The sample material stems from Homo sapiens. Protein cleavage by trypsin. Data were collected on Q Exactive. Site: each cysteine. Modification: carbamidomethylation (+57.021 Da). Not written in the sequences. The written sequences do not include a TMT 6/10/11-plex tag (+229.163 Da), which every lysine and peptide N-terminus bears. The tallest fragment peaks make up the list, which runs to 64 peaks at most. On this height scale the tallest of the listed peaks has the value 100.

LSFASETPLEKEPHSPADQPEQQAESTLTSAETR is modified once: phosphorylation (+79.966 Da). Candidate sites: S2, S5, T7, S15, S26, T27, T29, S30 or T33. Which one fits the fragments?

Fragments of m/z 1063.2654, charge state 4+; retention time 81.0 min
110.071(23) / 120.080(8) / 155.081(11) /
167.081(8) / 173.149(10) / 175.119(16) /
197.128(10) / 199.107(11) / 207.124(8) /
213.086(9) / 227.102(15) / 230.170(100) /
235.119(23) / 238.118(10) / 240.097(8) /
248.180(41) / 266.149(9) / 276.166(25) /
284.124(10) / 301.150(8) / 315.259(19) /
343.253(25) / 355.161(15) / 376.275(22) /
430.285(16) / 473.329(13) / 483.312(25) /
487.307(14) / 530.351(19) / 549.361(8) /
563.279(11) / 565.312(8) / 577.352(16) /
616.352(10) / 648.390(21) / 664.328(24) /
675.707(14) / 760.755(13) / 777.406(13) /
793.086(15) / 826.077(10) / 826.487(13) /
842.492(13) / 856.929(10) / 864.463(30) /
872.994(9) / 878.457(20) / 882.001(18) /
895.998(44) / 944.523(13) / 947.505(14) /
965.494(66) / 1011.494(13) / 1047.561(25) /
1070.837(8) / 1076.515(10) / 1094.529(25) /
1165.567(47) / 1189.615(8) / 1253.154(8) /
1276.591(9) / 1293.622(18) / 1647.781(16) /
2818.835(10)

The peptide is LSFASETPLEKEPHS(+79.97)PADQPEQQAESTLTSAETR; the site is S15. b14^3+ at 675.707, b12^2+ at 895.998 and b13^2+ at 944.523 will fit S15 but will not fit T7. Checked against b14^3+ at 675.707, b6 at 864.463 and b12^2+ at 895.998: S15 fits, no fit for S5. It is S15, and not S26, that fits y9 at 965.494, y10 at 1094.529 and y11 at 1165.567.

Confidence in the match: 0.95
Explained peaks: 175.119 is y1; 276.166 is y2; 563.279 is y5; 664.328 is y6; 777.406 is y7; 878.457 is y8; 965.494 is y9; 1094.529 is y10; 1165.567 is y11; 1293.622 is y12; 1647.781 is y15; 343.253 is b1; 430.285 is b2; 577.352 is b3; 648.390 is b4; 864.463 is b6; 895.998 is b12^2+; 944.523 is b13^2+; 675.707 is b14^3+; 1076.515 is y10-18; 1276.591 is y12-17; 947.505 is b7-18; 1047.561 is b15-98^2+; 1253.154 is b19-98^2+; 315.259 is a1; 549.361 is a3; 199.107 is internal TP; 207.124 is internal PH-28; 227.102 is internal EP; 235.119 is internal PH; 284.124 is internal PAD; 355.161 is internal QPE; 487.307 is internal EK; 616.352 is internal EKE; 826.487 is internal PLEKE; 110.071 is H immonium; 120.080 is F immonium; 230.170 is intact tag